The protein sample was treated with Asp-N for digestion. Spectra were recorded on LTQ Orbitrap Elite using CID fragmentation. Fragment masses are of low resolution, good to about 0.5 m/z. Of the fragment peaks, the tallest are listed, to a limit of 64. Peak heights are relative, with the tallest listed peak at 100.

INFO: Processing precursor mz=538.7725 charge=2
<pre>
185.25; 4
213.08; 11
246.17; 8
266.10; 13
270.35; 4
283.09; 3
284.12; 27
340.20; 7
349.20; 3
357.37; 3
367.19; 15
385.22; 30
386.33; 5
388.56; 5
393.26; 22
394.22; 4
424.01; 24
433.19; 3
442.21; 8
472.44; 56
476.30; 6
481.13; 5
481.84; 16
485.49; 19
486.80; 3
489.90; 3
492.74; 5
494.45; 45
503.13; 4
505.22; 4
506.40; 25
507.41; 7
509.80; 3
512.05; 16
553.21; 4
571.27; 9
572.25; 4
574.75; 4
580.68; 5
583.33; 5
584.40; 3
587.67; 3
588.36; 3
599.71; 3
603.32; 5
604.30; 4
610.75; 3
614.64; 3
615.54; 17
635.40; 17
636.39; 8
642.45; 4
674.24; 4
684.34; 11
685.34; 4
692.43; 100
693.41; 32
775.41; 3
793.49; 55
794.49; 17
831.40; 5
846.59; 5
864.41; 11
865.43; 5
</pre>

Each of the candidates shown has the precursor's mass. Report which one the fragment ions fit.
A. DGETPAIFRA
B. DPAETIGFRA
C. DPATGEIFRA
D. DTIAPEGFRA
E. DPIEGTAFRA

(C)
b and y ions that find a matching peak: 11 for A, 11 for B, 17 for C, 6 for D and 11 for E.

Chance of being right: 99%
Ion assignments:
213.08	b2
246.17	y2
266.10	b3-H2O
284.12	b3
367.19	b4-H2O
385.22	b4
386.33	b4+i
393.26	y3
394.22	y3+i
442.21	b5
472.44	y9-H2O²⁺
494.45	b9²⁺
506.40	y4
507.41	y4+i
553.21	b6-H2O
571.27	b6
572.25	b6+i
635.40	y5
636.39	y5+i
684.34	b7
685.34	b7+i
692.43	y6
693.41	y6+i
775.41	y7-H2O
793.49	y7
794.49	y7+i
831.40	b8
864.41	y8
865.43	y8+i